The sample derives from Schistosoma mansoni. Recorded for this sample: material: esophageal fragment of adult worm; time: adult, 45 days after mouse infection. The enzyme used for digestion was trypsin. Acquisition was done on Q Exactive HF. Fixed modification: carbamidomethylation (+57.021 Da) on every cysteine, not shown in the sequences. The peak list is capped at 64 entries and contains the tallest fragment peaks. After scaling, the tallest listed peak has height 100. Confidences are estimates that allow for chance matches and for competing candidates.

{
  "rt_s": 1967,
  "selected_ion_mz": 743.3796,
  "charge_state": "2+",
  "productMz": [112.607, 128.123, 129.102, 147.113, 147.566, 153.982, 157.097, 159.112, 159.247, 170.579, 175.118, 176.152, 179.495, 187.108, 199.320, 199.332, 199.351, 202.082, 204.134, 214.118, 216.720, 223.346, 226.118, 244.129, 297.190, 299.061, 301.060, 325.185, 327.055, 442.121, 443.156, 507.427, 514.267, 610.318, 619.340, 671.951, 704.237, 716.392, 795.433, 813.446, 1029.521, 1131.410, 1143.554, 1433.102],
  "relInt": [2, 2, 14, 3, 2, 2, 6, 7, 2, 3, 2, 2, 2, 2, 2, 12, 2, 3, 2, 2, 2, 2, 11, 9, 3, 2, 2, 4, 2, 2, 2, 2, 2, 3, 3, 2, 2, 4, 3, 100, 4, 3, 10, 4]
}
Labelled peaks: 147.113 y1, 204.134 y2, 619.340 y6, 716.392 y7, 813.446 y8, 1029.521 y10, 1143.554 y11, 157.097 b2, 244.129 b3, 187.108 y2-NH3, 795.433 y8-H2O, 226.118 b3-H2O, 325.185 b4-H2O, 129.102 a2, 202.082 internal NS, 214.118 internal VN, 610.318 internal PPSNTI
Likeliest peptide: GVSVNSEPPSNTIGK (prob. 99%)
Chemical formula: C62H104N18O24
Theoretical neutral mass: 1484.7471 Da
Precursor mass error: -1.6 ppm
Explained intensity: 72%
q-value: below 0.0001
Taxon: Schistosoma mansoni
Measured neutral mass: 1484.745 Da
Order not fixed by the main ion series: G1-V2, S6-E7, S10-I13